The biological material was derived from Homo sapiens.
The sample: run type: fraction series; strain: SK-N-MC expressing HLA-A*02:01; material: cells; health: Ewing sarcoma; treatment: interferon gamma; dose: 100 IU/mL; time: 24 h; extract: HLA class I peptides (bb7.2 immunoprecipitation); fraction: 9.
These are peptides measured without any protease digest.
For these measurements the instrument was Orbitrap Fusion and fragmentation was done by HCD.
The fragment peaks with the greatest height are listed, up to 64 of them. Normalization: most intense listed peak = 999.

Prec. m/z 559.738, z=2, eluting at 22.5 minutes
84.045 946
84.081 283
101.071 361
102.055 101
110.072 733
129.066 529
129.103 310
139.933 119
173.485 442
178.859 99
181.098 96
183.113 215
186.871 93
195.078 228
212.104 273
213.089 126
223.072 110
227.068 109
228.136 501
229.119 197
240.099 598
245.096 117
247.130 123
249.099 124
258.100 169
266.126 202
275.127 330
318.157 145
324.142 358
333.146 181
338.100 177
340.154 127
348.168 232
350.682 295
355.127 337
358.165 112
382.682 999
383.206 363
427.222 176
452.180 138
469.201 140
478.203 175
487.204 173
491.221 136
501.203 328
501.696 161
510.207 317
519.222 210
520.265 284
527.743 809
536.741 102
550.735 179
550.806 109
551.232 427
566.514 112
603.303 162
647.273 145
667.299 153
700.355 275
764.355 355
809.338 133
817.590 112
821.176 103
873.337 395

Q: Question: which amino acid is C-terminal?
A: V, valine.

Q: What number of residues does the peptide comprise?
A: The peptide has 9 residues.

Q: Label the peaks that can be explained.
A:
  383.206 y3 +HQV
  520.265 y4 +H
  667.299 y5 +M(ox)
  764.355 y6 +P
  382.682 y6++
  240.099 b2 +(pyro)-QQ
  355.127 b3 +D
  452.180 b4 +P
  873.337 b7 +M(ox)HH
  501.203 b8++ +Q
  228.136 y2-H2O
  229.119 y2-NH3
  603.303 y5-CH4SO
  700.355 y6-CH4SO
  350.682 y6-CH4SO++
  223.072 b2-NH3
  338.100 b3-NH3
  809.338 b7-CH4SO
  84.045 a1
  212.104 a2
  527.743 parent-CH4SO++
  550.735 parent-H2O++
  551.232 parent-NH3++
  213.089 DP internal
  245.096 PM(ox) internal
  247.130 HH-CO internal
  266.126 HQ internal
  275.127 HH internal
  647.273 PM(ox)HHQ internal
  101.071 imm(Q)
  110.072 imm(H)

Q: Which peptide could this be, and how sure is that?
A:
* (pyro)-QQDPM(ox)HHQV | confident

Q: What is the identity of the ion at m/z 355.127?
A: Peak m/z 355.127 -> b3: the first 3 residues (QQD), charge 1+.

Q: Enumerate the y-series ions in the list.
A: y3, y4, y5 and y6.

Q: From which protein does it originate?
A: SR-related and CTD-associated factor 4 (SCAF4, O95104), residues 349 to 357.